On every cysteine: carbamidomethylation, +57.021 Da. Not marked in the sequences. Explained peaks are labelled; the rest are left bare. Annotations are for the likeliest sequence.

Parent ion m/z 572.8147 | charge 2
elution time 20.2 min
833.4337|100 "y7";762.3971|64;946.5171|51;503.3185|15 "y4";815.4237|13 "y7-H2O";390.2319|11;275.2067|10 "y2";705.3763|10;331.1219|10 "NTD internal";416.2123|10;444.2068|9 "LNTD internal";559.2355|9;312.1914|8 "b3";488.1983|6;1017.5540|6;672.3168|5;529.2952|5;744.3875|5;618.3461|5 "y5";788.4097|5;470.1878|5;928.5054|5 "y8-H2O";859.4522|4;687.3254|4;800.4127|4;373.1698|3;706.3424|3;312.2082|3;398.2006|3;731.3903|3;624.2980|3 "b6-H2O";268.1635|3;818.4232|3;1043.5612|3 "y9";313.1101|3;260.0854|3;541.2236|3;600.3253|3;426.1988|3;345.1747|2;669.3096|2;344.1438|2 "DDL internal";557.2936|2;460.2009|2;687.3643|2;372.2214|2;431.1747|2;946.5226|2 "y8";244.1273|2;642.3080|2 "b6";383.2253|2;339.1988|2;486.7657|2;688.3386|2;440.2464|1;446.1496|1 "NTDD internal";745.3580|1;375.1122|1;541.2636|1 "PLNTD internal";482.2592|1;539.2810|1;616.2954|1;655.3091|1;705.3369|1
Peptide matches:
- TPLNTDDLKK: 65%
- TLPNTDDLKK: 10%
Neutral mass: 1143.615 Da

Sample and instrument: Enzyme used for proteolysis: trypsin. Mass spectrometer: timsTOF Pro.